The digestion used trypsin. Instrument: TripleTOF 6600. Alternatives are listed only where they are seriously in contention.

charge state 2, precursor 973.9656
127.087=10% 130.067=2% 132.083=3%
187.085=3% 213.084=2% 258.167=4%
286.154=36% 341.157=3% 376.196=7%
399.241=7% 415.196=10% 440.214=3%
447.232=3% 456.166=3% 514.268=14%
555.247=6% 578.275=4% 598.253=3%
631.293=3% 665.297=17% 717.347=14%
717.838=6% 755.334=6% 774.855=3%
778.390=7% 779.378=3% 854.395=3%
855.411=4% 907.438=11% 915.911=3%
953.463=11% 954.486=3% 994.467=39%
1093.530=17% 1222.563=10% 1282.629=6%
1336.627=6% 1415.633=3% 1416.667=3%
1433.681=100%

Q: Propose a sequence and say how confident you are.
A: VWLDPNEVSEISMANSR [near certain]

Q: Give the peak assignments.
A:
mz,ion
286.154,b2
376.196,y3
399.241,b3
415.196,internal WLD
440.214,internal LDPN
447.232,y4
514.268,b4
578.275,y5
665.297,y6
717.347,y13++
774.855,y14++
778.390,y7
854.395,b7
907.438,y8
915.911,y16-NH3++
953.463,b8
994.467,y9
1093.530,y10
1222.563,y11
1282.629,b11
1336.627,y12
1415.633,y13-H2O
1416.667,y13-NH3
1433.681,y13

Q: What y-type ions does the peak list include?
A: y3, y4, y5, y6, y7, y8, y9, y10, y11, y12, y13 and y14.

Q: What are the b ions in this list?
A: b2, b3, b4, b7, b8 and b11.